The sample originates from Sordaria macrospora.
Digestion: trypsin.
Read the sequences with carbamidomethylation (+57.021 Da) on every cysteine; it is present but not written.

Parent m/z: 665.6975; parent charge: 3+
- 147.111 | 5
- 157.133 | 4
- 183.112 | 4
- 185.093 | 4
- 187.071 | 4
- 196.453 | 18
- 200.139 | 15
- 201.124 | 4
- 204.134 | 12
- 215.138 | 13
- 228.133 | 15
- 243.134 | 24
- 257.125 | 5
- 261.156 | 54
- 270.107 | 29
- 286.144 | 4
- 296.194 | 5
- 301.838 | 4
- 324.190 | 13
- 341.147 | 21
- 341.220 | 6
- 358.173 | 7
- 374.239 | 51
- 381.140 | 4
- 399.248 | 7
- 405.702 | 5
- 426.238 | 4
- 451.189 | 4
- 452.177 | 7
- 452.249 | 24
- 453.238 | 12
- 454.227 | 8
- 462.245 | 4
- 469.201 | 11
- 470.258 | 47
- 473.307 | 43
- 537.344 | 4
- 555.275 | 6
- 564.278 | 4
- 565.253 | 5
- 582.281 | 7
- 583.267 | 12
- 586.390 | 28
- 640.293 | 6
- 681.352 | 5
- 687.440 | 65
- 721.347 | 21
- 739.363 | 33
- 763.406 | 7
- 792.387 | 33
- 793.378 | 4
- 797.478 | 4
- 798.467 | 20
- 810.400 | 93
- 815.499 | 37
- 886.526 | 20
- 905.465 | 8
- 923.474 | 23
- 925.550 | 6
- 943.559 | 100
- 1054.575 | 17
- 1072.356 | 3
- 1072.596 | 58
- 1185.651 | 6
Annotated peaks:
147.111: y1
204.134: y2
261.156: y3
374.239: y4
473.307: y5
586.390: y6
687.440: y7
815.499: y8
886.526: y9
943.559: y10
1072.596: y11
763.406: y16 2+
228.133: b2
341.220: b3
470.258: b4
739.363: b7
810.400: b8
923.474: b9
797.478: y8-H2O
798.467: y8-NH3
399.248: y8-H2O 2+
925.550: y10-H2O
1054.575: y11-H2O
324.190: b3-NH3
452.249: b4-H2O
453.238: b4-NH3
721.347: b7-H2O
792.387: b8-H2O
793.378: b8-NH3
905.465: b9-H2O
200.139: a2
187.071: internal-DA
215.138: internal-TI
243.134: internal-LE
257.125: internal-GAQ
270.107: internal-PGD
341.147: internal-PGDA
358.173: internal-GAQT
454.227: internal-PGDAL
583.267: internal-PGDALE
Best candidate: QVLEPGDALEGAQTIVLGGK
Posterior probability: 0.99
Modifications: none | Calculated monoisotopic mass: 1994.0684 Da | Intensity explained: 89% | Backbone bonds with an ion: 16 of 19 | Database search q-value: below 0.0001 | Protein match: Glucose-6-phosphate 1-epimerase (SMACR_04833, A0A8S8ZRA4) | Observed mass: 1994.071 Da | Termini: one end was not made by the enzyme | Residues the ladder does not order: Q1-V2, P5-D7